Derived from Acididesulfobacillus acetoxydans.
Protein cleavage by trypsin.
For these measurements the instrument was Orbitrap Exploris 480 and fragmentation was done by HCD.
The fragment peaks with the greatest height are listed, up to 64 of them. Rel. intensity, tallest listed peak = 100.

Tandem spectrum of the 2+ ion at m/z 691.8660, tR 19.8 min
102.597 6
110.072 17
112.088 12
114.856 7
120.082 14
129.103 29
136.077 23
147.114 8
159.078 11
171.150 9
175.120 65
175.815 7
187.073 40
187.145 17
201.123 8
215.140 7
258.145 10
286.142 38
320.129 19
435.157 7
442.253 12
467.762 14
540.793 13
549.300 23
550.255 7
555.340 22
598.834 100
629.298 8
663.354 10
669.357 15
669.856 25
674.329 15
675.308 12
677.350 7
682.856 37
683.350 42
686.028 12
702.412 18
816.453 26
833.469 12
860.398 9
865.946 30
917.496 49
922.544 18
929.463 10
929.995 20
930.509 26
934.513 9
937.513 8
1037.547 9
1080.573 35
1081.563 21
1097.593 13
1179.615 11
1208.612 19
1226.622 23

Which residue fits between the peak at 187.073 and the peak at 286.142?
The residue matching the gap of 99.069 is valine (V), residue mass 99.068.

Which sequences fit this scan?
GEVYTNFIQRR
Match confidence: almost certain

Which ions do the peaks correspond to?
- imm. R-NH3, 112.088
- imm. F, 120.082
- imm. Y, 136.077
- a2, 159.078
- y1, 175.120
- b2, 187.073
- a3, 258.145
- b3, 286.142
- y3-NH3, 442.253
- y7++, 467.762
- y8-NH3++, 540.793
- y8++, 549.300
- b5, 550.255
- y4-NH3, 555.340
- y9++, 598.834
- y10++, 663.354
- prec-H2O++, 682.856
- prec-NH3++, 683.350
- y5-NH3, 702.412
- y6-NH3, 816.453
- y6, 833.469
- y7-NH3, 917.496
- y8-NH3, 1080.573
- y8, 1097.593
- b10, 1208.612

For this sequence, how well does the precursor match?
Computed m/z 691.8624, giving +5.2 ppm error.

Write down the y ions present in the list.
y1, y6, y7, y8, y9 and y10.

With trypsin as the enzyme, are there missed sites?
1, after R10.

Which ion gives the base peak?
Identity of m/z 598.834: y9++ - the last 9 residues (VYTNFIQRR), charge 2+.